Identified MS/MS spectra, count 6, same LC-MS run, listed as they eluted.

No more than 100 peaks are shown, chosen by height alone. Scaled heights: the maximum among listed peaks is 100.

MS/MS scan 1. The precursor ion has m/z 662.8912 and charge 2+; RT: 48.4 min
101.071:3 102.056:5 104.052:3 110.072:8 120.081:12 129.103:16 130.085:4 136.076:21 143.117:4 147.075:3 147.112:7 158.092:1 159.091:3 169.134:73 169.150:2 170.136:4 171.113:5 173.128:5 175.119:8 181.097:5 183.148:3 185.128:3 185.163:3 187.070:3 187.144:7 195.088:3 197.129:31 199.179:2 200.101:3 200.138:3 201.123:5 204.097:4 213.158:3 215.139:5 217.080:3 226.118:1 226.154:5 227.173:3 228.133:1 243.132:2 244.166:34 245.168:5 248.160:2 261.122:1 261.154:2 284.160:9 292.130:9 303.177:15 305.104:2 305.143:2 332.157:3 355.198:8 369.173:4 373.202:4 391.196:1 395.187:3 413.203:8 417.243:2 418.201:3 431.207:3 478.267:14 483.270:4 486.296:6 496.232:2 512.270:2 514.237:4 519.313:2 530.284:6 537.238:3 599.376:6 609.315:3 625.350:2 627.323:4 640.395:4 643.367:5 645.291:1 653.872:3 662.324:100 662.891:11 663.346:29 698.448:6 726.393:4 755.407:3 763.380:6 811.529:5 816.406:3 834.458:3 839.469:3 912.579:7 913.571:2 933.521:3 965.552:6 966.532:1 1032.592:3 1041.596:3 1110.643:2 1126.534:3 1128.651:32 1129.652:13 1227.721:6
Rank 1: PVSETLVIIEPK
Chance of being right: 0.99
Also possible: n/a
PTMs: none | Molecular formula: C61H105N13O19 | Monoisotopic mass: 1323.7650 Da | Bond coverage: 10 of 11 | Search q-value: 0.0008 | Source protein: Moesin/ezrin/radixin homolog 1 (PSYICH_LOCUS12471, A0A9P0D1A4) | Residues the ladder does not order: I9-E10
Labelled peaks: immonium E 102.056 | y1-H2O 129.103 | y1-NH3 130.085 | y1 147.112 | a2 169.134 | a2 isotope 170.136 | int(LV-CO) 185.163 | int(TL-CO) 187.144 | b2 197.129 | int(II-CO) 199.179 | int(LV) 213.158 | int(TL) 215.139 | int(SE) 217.080 | y2-H2O 226.154 | int(II) 227.173 | int(IE) 243.132 | y2 244.166 | y2 isotope 245.168 | b3 284.160 | y3-H2O 355.198 | b4 413.203 | y4 486.296 | y5 599.376 | precursor++ 662.891 | y6 698.448 | y7 811.529 | y8 912.579 | y10-H2O 1110.643 | y10 1128.651 | y10 isotope 1129.652 | y11 1227.721

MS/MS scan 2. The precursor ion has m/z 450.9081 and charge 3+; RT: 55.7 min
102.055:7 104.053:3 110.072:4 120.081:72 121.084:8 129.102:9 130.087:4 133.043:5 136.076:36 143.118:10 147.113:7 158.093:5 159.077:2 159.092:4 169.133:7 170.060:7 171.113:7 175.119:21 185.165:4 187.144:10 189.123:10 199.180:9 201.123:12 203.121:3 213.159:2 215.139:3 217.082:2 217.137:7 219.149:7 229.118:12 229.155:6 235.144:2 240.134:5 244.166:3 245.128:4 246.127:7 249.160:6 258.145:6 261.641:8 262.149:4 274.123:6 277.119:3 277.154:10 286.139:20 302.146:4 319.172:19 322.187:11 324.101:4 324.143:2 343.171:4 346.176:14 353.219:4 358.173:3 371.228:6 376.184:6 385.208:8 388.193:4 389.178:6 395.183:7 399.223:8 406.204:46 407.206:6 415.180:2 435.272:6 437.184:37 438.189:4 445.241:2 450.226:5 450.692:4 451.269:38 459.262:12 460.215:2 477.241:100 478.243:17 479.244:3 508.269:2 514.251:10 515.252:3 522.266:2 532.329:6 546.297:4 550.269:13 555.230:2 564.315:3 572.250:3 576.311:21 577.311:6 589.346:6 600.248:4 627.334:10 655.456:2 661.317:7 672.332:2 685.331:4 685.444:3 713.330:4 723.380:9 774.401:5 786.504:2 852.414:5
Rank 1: IDGIVEFVASGSR selected as M+1
Chance of being right: 0.99
Also possible: n/a
PTMs: none | Molecular formula: C59H96N16O20 | Monoisotopic mass: 1348.6987 Da | Bond coverage: 11 of 12 | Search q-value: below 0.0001 | Source protein: Staphylococcal nuclease domain-containing protein 1 (PSYICH_LOCUS7864, A0A9P0CYG5) | Residues the ladder does not order: I1-D2
Labelled peaks: immonium E 102.055 | immonium F 120.081 | immonium F isotope 121.084 | int(GI-CO) 143.118 | y1-NH3 158.093 | int(AS) 159.077 | int(GI) 171.113 | y1 175.119 | int(IV-CO) 185.165 | a2 201.123 | int(IV) 213.159 | b2 229.118 | a3 258.145 | y2 262.149 | int(EF) 277.119 | b3 286.139 | y3-NH3 302.146 | y3 319.172 | int(VEF-H2O) 358.173 | a4 371.228 | int(VEF) 376.184 | int(DGIV) 385.208 | y4-H2O 388.193 | y4-NH3 389.178 | b4 399.223 | y4 406.204 | y4 isotope 407.206 | y5-NH3 460.215 | y5 477.241 | y5 isotope 478.243 | y5 2nd isotope 479.244 | y6 576.311 | y6 isotope 577.311 | b6 627.334 | y7 723.380 | b7 774.401 | y8 852.414

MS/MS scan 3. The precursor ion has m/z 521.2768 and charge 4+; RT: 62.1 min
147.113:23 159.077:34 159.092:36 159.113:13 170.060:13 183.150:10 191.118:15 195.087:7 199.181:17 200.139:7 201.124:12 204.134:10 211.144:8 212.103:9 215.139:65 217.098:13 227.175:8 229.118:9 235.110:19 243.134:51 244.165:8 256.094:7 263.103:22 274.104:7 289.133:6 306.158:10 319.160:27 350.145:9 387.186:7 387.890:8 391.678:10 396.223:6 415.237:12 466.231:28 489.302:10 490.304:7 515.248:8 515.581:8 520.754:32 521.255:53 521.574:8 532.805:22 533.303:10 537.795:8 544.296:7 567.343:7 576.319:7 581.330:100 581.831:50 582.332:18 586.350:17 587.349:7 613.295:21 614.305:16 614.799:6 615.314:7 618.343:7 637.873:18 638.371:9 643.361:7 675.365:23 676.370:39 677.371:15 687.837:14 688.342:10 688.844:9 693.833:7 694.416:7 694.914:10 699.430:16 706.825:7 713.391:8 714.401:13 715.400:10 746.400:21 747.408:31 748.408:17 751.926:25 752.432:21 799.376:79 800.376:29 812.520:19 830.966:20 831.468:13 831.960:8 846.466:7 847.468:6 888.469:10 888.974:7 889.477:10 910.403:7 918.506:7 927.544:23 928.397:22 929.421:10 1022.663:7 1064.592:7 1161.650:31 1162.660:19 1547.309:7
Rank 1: SAFDGTDLLPHDILWRPK selected as M+1
Chance of being right: 0.99
Also possible: n/a
PTMs: none | Molecular formula: C96H145N25O27 | Monoisotopic mass: 2080.0742 Da | Bond coverage: 14 of 17 | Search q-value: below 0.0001 | Source protein: Asparagine synthetase [glutamine-hydrolyzing] (PSYICH_LOCUS772, A0A9P0CJG6) | Residues the ladder does not order: S1-A2, G5-T6, W15-R16
Labelled peaks: y1 147.113 | b2 159.077 | immonium W 159.092 | y2 244.165 | int(DGT-H2O) 256.094 | int(DGT) 274.104 | int(PHD) 350.145 | int(GTDL) 387.186 | y9+++ 387.890 | y8++ 532.805 | y8++ isotope 533.303 | y9++ 581.330 | y9++ isotope 581.831 | y9++ 2nd isotope 582.332 | y4 586.350 | y4 isotope 587.349 | y10++ 637.873 | y10++ isotope 638.371 | y11++ 694.416 | y11++ isotope 694.914 | y5 699.430 | y12++ 751.926 | y12++ isotope 752.432 | y6 812.520 | y14++ 830.966 | y14++ isotope 831.468 | y15++ 888.469 | y15++ isotope 888.974 | y15++ 2nd isotope 889.477 | y7 927.544 | y8 1064.592 | y9 1161.650 | y9 isotope 1162.660

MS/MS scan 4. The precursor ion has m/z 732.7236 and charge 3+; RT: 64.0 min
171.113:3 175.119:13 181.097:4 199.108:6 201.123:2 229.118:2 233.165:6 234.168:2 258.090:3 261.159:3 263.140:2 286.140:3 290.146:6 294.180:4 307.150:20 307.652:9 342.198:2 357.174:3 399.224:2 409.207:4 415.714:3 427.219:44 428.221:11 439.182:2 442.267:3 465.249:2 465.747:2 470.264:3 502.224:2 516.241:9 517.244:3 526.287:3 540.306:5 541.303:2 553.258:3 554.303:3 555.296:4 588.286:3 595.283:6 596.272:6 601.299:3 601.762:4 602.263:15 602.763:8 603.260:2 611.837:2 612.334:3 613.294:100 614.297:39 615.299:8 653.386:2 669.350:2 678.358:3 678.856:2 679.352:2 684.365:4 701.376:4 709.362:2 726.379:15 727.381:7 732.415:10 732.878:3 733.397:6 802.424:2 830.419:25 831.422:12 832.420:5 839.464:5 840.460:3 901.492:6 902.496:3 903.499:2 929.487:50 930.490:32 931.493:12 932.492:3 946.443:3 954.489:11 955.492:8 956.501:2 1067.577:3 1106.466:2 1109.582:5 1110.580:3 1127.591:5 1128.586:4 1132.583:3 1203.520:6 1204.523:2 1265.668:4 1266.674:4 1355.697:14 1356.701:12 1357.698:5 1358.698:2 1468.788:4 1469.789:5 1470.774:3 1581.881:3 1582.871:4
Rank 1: RGIC(cam)TLEVPTIDLIPPEDR selected as M+2
Chance of being right: 0.99
Also possible: n/a
PTMs: carbamidomethylation on C4 | Molecular formula: C95H160N26O31S | Monoisotopic mass: 2193.1464 Da | Bond coverage: 12 of 18 | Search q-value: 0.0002 | Source protein: EGF-like domain-containing protein (PSYICH_LOCUS12196, A0A9P0CZZ8) | Residues the ladder does not order: R1-T5, P9-T10, P16-E17
Labelled peaks: int(GI) 171.113 | y1 175.119 | int(PT-H2O) 181.097 | int(PT) 199.108 | int(EV-CO) 201.123 | int(EV) 229.118 | b5-NH3++ 286.140 | y2 290.146 | y5++ 307.150 | y5++ isotope 307.652 | b7++ 415.714 | int(EVPT) 427.219 | int(EVPT) isotope 428.221 | int(PPED) 439.182 | b8++ 465.249 | b8++ isotope 465.747 | y4 516.241 | y4 isotope 517.244 | int(PTIDL) 540.306 | b10-H2O++ 555.296 | b5 588.286 | y5-H2O 595.283 | y5-NH3 596.272 | b11-H2O++ 611.837 | b11-NH3++ 612.334 | y5 613.294 | y5 isotope 614.297 | y5 2nd isotope 615.299 | int(PTIDLI) 653.386 | b12-H2O++ 669.350 | b12++ 678.358 | b12++ isotope 678.856 | b12++ 2nd isotope 679.352 | b6 701.376 | y6 726.379 | y6 isotope 727.381 | a7 802.424 | b7 830.419 | b7 isotope 831.422 | b7 2nd isotope 832.420 | y7 839.464 | y7 isotope 840.460 | a8 901.492 | a8 isotope 902.496 | a8 2nd isotope 903.499 | b8 929.487 | b8 isotope 930.490 | b8 2nd isotope 931.493 | b8 3rd isotope 932.492 | y8 954.489 | y8 isotope 955.492 | y8 2nd isotope 956.501 | y9 1067.577 | b10-H2O 1109.582 | b10-H2O isotope 1110.580 | b10 1127.591 | b10 isotope 1128.586 | y11 1265.668 | y11 isotope 1266.674 | b12 1355.697 | b12 isotope 1356.701 | b12 2nd isotope 1357.698 | b12 3rd isotope 1358.698 | b13 1468.788 | b13 isotope 1469.789 | b14 1581.881 | b14 isotope 1582.871

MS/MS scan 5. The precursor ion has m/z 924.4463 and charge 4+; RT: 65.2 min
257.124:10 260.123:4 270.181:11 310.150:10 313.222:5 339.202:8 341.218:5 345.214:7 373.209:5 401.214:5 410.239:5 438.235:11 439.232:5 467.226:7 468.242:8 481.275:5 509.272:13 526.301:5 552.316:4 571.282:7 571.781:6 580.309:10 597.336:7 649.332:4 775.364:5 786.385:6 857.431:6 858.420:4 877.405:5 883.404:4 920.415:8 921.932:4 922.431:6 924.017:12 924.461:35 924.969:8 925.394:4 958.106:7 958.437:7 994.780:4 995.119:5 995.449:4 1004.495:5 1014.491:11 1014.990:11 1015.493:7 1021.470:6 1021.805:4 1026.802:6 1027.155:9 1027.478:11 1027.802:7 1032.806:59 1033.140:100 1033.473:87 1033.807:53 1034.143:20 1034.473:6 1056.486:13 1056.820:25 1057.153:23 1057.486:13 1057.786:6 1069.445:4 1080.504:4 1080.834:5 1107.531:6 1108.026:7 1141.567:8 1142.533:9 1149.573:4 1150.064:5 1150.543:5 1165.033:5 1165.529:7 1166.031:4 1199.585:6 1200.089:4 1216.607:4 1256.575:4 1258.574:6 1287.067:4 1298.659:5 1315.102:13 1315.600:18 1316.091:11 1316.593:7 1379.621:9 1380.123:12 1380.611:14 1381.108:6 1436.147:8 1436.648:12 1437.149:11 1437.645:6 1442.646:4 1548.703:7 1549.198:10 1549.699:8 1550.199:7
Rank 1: IGVANAAPQIEGGWDADGKGETIWDHFAHTFPER selected as M+2
Chance of being right: 0.99
Also possible: n/a
PTMs: none | Molecular formula: C166H238N46O51 | Monoisotopic mass: 3691.7444 Da | Bond coverage: 19 of 33 | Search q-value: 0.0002 | Residues the ladder does not order: I1-V3, N5-A6, P8-Q9, G12-W14, A16-D17, G18-K19, G20-I23, T30-F31, P32-R34
Labelled peaks: int(ANA) 257.124 | b3 270.181 | int(AHT) 310.150 | a4 313.222 | int(PQI) 339.202 | b4 341.218 | y3 401.214 | int(APQI) 410.239 | b5-NH3 438.235 | int(PQIE) 468.242 | b6-NH3 509.272 | b6 526.301 | y9++ 571.282 | y9++ isotope 571.781 | b7-NH3 580.309 | b7 597.336 | y5 649.332 | y6 786.385 | y7 857.431 | y15++ 921.932 | y15++ isotope 922.431 | y8 1004.495 | y17++ 1014.491 | y17++ isotope 1014.990 | y17++ 2nd isotope 1015.493 | y27+++ 1032.806 | y27+++ isotope 1033.140 | y27+++ 2nd isotope 1033.473 | y27+++ 3rd isotope 1033.807 | y28+++ 1056.486 | y28+++ isotope 1056.820 | y28+++ 2nd isotope 1057.153 | y28+++ 3rd isotope 1057.486 | y19++ 1107.531 | y19++ isotope 1108.026 | y9 1141.567 | y20++ 1165.033 | y20++ isotope 1165.529 | y20++ 2nd isotope 1166.031 | y10 1256.575 | y23++ 1315.102 | y23++ isotope 1315.600 | y23++ 2nd isotope 1316.091 | y23++ 3rd isotope 1316.593 | y24++ 1379.621 | y24++ isotope 1380.123 | y25++ 1436.147 | y25++ isotope 1436.648 | y25++ 2nd isotope 1437.149 | y25++ 3rd isotope 1437.645 | y11 1442.646 | y27++ 1548.703 | y27++ isotope 1549.198 | y27++ 2nd isotope 1549.699 | y27++ 3rd isotope 1550.199

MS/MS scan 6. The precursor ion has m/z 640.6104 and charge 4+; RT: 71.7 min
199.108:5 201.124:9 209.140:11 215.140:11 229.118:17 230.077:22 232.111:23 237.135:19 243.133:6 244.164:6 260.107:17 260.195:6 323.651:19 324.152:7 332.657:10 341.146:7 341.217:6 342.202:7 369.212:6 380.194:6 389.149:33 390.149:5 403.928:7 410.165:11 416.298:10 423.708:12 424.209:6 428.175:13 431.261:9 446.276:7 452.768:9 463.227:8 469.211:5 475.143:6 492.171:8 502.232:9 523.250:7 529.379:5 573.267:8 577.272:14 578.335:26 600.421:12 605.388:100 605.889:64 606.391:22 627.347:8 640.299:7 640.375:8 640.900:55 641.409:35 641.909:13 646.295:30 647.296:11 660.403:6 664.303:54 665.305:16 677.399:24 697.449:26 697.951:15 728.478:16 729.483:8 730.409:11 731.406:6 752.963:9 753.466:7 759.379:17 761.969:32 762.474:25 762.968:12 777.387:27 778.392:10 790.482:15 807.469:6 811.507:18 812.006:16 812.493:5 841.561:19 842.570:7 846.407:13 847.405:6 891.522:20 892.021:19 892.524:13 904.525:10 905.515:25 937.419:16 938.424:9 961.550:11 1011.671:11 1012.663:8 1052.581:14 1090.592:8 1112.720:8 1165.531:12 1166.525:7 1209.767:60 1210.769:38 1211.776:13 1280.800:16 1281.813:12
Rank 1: HVPENSIC(cam)VEIAPTGLLQAILKR selected as M+1
Chance of being right: 0.99
Also possible: n/a
PTMs: carbamidomethylation on C8 | Molecular formula: C113H192N32O33S | Monoisotopic mass: 2557.4050 Da | Bond coverage: 17 of 22 | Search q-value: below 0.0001 | Source protein: Fatty acid synthase (PSYICH_LOCUS15116, A0A9P0DBQ1) | Residues the ladder does not order: H1-V2, P3-E4, G15-L16, L21-R23
Labelled peaks: int(PT) 199.108 | int(SI) 201.124 | a2 209.140 | int(EI-CO) 215.140 | int(VE) 229.118 | int(C(cam)V-CO) 232.111 | b2 237.135 | int(EI) 243.133 | int(C(cam)V) 260.107 | b6-H2O++ 323.651 | b6-H2O++ isotope 324.152 | b6++ 332.657 | int(PEN) 341.146 | int(VEI) 342.202 | int(PTGL) 369.212 | b7-H2O++ 380.194 | int(C(cam)VE) 389.149 | int(C(cam)VE) isotope 390.149 | y11+++ 403.928 | y3 416.298 | int(PENS) 428.175 | b4 463.227 | b8++ 469.211 | int(IC(cam)VE) 502.232 | y4 529.379 | b5 577.272 | y5 600.421 | y11++ 605.388 | y11++ isotope 605.889 | y11++ 2nd isotope 606.391 | b6-H2O 646.295 | b6-H2O isotope 647.296 | b6 664.303 | b6 isotope 665.305 | y13++ 697.449 | y13++ isotope 697.951 | y6 728.478 | y6 isotope 729.483 | y14-H2O++ 752.963 | y14-H2O++ isotope 753.466 | b7-H2O 759.379 | y14++ 761.969 | y14++ isotope 762.474 | b7 777.387 | b7 isotope 778.392 | y15++ 811.507 | y15++ isotope 812.006 | y7 841.561 | y7 isotope 842.570 | y16++ 891.522 | y16++ isotope 892.021 | y16++ 2nd isotope 892.524 | b8 937.419 | b8 isotope 938.424 | y9 1011.671 | y10 1112.720 | b10 1165.531 | b10 isotope 1166.525 | y11 1209.767 | y11 isotope 1210.769 | y11 2nd isotope 1211.776 | y12 1280.800 | y12 isotope 1281.813

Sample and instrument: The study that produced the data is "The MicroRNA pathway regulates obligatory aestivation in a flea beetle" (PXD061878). Derived from Psylliodes chrysocephalus. The protease here was trypsin. Data were collected with HCD fragmentation on Q Exactive.